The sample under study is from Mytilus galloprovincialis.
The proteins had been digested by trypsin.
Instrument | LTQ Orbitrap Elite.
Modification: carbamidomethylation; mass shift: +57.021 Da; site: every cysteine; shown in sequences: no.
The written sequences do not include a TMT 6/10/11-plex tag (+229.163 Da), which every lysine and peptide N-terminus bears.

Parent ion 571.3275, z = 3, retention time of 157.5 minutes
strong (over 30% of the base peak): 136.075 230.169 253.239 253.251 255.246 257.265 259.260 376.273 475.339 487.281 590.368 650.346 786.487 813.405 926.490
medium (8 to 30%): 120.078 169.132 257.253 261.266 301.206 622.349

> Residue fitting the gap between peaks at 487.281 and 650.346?
Gap of 163.065 observed, consistent with residue mass 163.063 for tyrosine (Y).

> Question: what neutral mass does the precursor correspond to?
1710.961 Da, found by subtracting 1.00728 from the m/z and multiplying the difference by 3.

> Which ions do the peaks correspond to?
y1 +K = 376.273 | y2 +V = 475.339 | y3 +D = 590.368 | y5 +PV = 786.487 | b1 +A = 301.206 | b2 +W = 487.281 | b3 +Y = 650.346 | b4 +Y = 813.405 | b5 +I = 926.490 | a3 = 622.349 | imm. Y = 136.075 | tag ion = 230.169

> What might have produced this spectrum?
#1 AWYYIPVDVK	high

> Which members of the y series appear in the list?
y1, y2, y3 and y5.